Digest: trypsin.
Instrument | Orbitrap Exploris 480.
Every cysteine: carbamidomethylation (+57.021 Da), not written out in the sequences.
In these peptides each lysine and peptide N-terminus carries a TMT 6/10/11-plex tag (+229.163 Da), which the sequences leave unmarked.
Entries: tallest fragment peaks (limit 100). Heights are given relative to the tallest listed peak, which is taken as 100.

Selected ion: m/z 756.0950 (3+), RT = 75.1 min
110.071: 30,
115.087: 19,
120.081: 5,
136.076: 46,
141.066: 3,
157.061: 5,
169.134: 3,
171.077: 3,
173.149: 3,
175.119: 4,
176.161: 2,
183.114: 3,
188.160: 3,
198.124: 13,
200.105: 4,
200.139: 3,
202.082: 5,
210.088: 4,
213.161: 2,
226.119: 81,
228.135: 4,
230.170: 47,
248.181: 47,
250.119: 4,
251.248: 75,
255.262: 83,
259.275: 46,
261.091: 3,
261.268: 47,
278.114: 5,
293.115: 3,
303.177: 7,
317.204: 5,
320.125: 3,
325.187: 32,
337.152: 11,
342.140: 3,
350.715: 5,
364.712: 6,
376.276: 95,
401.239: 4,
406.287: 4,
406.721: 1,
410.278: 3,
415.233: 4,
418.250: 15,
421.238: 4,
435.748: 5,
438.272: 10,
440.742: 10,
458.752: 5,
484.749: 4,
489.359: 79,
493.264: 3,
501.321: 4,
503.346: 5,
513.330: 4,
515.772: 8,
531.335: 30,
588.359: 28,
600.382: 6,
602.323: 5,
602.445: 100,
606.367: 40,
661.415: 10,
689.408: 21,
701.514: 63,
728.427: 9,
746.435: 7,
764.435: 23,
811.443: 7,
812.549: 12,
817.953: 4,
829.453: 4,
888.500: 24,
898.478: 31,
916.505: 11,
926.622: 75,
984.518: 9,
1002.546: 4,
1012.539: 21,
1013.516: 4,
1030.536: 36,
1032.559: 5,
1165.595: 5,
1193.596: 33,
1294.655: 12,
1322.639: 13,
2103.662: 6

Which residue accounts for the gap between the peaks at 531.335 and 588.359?
The peaks are 57.024 apart, matching glycine (G) with residue mass 57.021.

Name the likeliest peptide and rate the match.
STLGTGTSNYEPQVLIK
Conf.: firm

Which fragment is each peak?
376.28: y1, 489.36: y2, 602.45: y3, 701.51: y4, 926.62: y6, 317.20: b1, 418.25: b2, 531.34: b3, 588.36: b4, 689.41: b5, 746.44: b6, 812.55: y5-NH3, 513.33: b3-H2O, 728.43: b6-H2O, 829.45: b7-H2O, 916.51: b8-H2O, 1030.54: b9-H2O, 1193.60: b10-H2O, 1322.64: b11-H2O, 503.35: a3, 198.12: internal PQ-CO, 200.14: internal QV-CO, 202.08: internal SN, 213.16: internal VL, 226.12: internal PQ, 228.14: internal QV, 250.12: internal NY-CO, 278.11: internal NY, 293.12: internal YE, 325.19: internal PQV, 438.27: internal PQVL, 136.08: immonium Y, 230.17: tag ion

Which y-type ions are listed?
y1, y2, y3, y4 and y6.

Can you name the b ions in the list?
b1, b2, b3, b4, b5 and b6.